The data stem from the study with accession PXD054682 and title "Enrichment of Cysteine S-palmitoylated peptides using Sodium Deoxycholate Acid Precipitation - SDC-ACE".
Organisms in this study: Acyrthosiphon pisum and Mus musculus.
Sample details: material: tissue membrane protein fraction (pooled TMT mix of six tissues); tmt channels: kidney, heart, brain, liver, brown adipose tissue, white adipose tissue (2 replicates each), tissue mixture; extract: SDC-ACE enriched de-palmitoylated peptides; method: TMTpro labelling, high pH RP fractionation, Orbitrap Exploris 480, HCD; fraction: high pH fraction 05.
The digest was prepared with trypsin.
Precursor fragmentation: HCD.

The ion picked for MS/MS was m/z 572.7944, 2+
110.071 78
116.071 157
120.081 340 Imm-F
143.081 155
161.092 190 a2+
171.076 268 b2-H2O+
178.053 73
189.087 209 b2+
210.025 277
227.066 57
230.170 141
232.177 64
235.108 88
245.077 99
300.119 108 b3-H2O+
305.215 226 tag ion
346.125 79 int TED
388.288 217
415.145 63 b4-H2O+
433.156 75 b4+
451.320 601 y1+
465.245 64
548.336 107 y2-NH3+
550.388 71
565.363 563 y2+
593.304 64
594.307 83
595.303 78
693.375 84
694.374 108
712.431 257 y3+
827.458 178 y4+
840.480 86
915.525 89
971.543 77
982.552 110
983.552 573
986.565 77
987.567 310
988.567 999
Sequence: STEDFNK[TMTpro]
ID confidence: 0.99
Formula: C43[13C]7H78N10[15N]2O18
Monoisotopic mass: 1143.5733 Da
Intensity explained: 43%
Taxon: Mus musculus
Stretches of unproven order: S1-T2